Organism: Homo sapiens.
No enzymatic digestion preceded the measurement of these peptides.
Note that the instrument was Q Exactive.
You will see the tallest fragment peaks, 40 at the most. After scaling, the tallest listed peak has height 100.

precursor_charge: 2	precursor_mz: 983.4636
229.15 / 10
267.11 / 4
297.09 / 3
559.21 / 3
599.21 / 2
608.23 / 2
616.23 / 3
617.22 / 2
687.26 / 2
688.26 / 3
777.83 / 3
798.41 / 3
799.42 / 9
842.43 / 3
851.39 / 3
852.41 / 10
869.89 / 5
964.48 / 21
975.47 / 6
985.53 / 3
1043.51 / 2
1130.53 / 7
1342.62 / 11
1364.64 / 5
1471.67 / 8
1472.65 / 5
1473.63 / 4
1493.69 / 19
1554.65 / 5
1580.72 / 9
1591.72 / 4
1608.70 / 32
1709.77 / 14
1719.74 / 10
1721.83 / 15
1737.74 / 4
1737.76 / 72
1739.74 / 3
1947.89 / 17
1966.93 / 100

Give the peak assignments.
229.15 y_2 +PL, 1721.83 y_15, 842.43 b_7, 1043.51 b_9 +NS, 1130.53 b_10 +S, 1342.62 b_12 +PD, 1471.67 b_13 +E, 1608.70 b_14 +H, 1737.76 b_15 +E, 852.41 y_15-H2O²⁺, 1591.72 b_14-NH3, 1719.74 b_15-H2O, 1580.72 a_14, 1709.77 a_15, 267.11 internal EH, 608.23 internal PDEHE

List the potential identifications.
1. EDTRLNINSSPDEHEPL - secure, 99%